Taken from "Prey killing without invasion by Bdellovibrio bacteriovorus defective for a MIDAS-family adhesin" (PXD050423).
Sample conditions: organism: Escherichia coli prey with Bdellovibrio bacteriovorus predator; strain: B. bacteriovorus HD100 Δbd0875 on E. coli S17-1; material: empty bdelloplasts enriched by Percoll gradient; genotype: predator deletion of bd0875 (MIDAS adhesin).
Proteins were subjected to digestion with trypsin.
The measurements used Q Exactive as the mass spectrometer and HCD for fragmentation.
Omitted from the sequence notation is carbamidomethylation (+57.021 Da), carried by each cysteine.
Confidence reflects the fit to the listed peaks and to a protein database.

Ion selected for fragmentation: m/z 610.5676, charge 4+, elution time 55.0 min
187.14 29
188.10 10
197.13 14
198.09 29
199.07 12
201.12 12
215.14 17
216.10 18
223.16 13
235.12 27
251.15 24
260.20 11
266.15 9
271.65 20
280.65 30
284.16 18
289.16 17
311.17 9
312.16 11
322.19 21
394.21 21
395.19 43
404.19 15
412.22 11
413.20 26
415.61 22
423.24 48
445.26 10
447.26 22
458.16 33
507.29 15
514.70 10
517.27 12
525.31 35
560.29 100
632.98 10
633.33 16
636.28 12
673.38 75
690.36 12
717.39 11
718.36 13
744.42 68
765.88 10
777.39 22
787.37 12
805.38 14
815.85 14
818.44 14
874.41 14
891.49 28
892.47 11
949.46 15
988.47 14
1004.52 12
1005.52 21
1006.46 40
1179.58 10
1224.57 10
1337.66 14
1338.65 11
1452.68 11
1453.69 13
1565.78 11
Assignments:
mz,ion
187.14,internal IT-CO
188.10,a2+
197.13,internal IT-H2O
198.09,b2-H2O+
199.07,b2-NH3+
201.12,internal SI
215.14,internal IT
216.10,b2+
223.16,internal HL-CO
235.12,internal PH
251.15,internal HL
271.65,y4-H2O++
280.65,y4++
311.17,b3-H2O+
312.16,b3-NH3+
322.19,y2+
412.22,b4-H2O+
413.20,b4-NH3+
423.24,y3+
445.26,internal LPPH
525.31,b5-H2O+
560.29,y4+
632.98,y17+++
673.38,y5+
744.42,y6+
765.88,b15-H2O++
891.49,y7+
1005.52,y8+
1179.58,y10+
1337.66,y12+
1452.68,y13+
1453.69,y13+ 13C
1565.78,y14+
ID: QSITLPPHLDTGSSNFALHTFR [confident]
Mods: none | Elemental formula: C109H167N31O33 | Precursor mass error: +2.9 ppm | Backbone bonds with an ion: 13 of 21 | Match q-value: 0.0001 | Precursor neutral mass: 2438.241 Da | Order taken from the database: Q1-S2, I3-L5, P6-H8, T11-G12, F21-R22